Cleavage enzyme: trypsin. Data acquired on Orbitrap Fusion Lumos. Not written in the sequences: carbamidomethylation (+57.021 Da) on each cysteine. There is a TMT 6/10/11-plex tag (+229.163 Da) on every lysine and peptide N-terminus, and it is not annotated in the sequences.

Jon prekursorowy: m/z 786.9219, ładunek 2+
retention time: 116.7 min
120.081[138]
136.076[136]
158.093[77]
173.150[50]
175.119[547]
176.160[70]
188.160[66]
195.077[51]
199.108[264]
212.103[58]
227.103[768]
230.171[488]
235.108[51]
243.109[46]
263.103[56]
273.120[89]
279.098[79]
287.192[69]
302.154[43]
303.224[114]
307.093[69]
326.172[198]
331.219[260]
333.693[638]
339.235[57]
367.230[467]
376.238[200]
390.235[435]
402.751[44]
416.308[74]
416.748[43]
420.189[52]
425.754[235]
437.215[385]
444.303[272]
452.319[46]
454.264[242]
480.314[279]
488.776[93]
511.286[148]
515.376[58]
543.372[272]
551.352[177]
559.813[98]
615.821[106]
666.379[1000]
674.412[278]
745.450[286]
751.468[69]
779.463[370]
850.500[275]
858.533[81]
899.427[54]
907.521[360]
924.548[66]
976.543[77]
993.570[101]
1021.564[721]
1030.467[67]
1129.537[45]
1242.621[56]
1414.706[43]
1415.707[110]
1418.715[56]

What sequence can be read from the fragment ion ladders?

In neutral form, the 2+ precursor at m/z 786.9219 has a mass of 1571.829 Da.

y ladder, read from the C-terminal end, beginning with water plus a proton (19.018):
y1 175.119: +156.101 = R
y3 437.215: +262.096 = tentatively D + F, or M + M, order unknown
y? 899.427: +462.212 = a gap of unknown composition
y? 1030.467: +131.040 = M
y? 1129.537: +99.070 = V
y? 1242.621: +113.084 = L/I
Gap between the last y ion and the whole peptide (MH+): 330.22 = T with the terminal +229.16

The b ions, taken from the N-terminus, build up from a proton (1.007):
b1 331.219: +330.212 = T with the terminal +229.16
b2 444.303: +113.084 = L/I
b3 543.372: +99.069 = V
b4 674.412: +131.040 = M
b5 745.450: +71.038 = A
b6 858.533: +113.083 = L/I

Joining the ladders at b 858.533 and y 437.215: 278.10 = tentatively D + Y, or F + M, or M + M(+15.99), order unknown

That gives TLVMAL[278.10][262.096]R; these steps do not settle the rest. L is written for L/I.

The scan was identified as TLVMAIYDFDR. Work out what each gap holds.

The gap of 278.10 is YD, calculated 278.090.
The gap of 262.096 is FD, calculated 262.095.
The whole peptide comes to 1571.822 Da, against 1571.829 measured.

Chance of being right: 0.99
Assignments: 175.12 -> y1, 437.22 -> y3, 899.43 -> y7, 1030.47 -> y8, 1129.54 -> y9, 1242.62 -> y10, 331.22 -> b1, 444.30 -> b2, 543.37 -> b3, 674.41 -> b4, 745.45 -> b5, 858.53 -> b6, 158.09 -> y1-NH3, 273.12 -> y2-NH3, 420.19 -> y3-NH3, 303.22 -> a1, 416.31 -> a2, 515.38 -> a3, 302.15 -> int(VMA), 120.08 -> F immonium, 136.08 -> Y immonium, 230.17 -> intact tag